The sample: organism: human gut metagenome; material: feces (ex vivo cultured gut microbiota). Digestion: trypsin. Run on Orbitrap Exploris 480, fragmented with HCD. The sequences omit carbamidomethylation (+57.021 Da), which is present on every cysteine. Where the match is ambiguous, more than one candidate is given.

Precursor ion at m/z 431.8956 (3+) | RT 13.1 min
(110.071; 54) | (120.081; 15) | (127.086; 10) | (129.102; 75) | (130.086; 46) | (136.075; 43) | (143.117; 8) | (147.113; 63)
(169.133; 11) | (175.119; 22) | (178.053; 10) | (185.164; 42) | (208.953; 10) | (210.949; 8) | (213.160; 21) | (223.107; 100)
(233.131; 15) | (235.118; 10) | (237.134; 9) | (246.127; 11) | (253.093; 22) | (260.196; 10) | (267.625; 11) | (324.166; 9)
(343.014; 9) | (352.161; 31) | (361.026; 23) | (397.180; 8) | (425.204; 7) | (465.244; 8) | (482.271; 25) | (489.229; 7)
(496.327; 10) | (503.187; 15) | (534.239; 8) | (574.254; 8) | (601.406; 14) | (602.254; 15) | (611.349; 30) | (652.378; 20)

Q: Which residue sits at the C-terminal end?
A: It is lysine (K).

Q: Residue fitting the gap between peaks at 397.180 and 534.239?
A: A residue mass of 137.059, that of histidine (H), matches the observed gap of 137.059.

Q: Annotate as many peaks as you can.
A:
m/z 147.113: y1 +K
m/z 397.180: b4
m/z 534.239: b5 +H
m/z 267.625: b5++
m/z 324.166: b6++ +L
m/z 425.204: b8++ +MA
m/z 489.229: b9++ +Q
m/z 129.102: y1-H2O
m/z 130.086: y1-NH3
m/z 110.071: imm H

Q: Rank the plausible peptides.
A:
#1 HSTAHLMAQAVK (0.99)